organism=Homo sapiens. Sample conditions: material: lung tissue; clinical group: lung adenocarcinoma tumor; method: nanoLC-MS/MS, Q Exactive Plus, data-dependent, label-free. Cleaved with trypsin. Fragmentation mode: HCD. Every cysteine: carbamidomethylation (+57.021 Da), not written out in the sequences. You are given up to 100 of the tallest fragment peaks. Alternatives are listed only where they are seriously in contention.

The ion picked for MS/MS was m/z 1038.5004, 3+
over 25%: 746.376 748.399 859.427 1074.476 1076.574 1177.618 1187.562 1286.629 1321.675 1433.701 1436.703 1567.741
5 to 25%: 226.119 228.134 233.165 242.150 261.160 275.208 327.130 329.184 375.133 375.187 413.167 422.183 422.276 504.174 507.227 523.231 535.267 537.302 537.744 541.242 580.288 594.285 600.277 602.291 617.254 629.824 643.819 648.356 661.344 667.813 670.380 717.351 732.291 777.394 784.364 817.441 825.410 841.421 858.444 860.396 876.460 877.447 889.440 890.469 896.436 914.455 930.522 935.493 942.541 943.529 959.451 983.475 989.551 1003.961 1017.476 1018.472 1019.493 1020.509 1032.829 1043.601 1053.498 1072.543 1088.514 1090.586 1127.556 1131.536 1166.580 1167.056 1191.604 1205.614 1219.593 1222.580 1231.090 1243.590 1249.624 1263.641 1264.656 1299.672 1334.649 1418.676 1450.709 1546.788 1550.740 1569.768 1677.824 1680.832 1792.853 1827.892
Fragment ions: 748.399 -> y6 | 1286.629 -> b11 | 1436.703 -> y13 | 1567.741 -> y14 | 1187.562 -> b10 | 1321.675 -> y12 | 859.427 -> y7-NH3 | 1433.701 -> b12 | 1076.574 -> y9 | 1177.618 -> y10 | 1074.476 -> b9 | 594.285 -> b10++ | 1264.656 -> y11 | 643.819 -> b11++ | 876.460 -> y7 | 989.551 -> y8 | 959.451 -> b8 | 717.351 -> b12++ | 602.291 -> PNDFK internal | 1827.892 -> y16 | 858.444 -> y7-H2O | 661.344 -> y12++ | 1546.788 -> b13 | 504.174 -> b4 | 784.364 -> y14++ | 1032.829 -> precursor-NH3+++ | 422.276 -> y3 | 1680.832 -> y15 | 422.183 -> b7-NH3++ | 617.254 -> b5 | 226.119 -> QP internal | 1418.676 -> y13-H2O | 261.160 -> FL internal | 914.455 -> y16++ | 732.291 -> b6 | 233.165 -> FL-CO internal | 1019.493 -> b18++ | 537.302 -> y4 | 1550.740 -> y14-NH3 | 242.150 -> IQ internal | 375.133 -> b3 | 1792.853 -> b15 | 507.227 -> FLMD internal | 329.184 -> SIQ internal | 275.208 -> y2 | 1677.824 -> b14 | 537.744 -> b9++ | 327.130 -> PND internal
Peptide: VDCEIDKVDLVFLMDGSTSIQPNDFKK
Estimated probability: 90%
Mods: only the fixed ones
Calculated monoisotopic mass: 3112.5097 Da
Error: -9.7 ppm
Matched intensity: 63%
Measured neutral mass: 3112.479 Da
Stretches of unproven order: V1-C3, K7-V8, P22-N23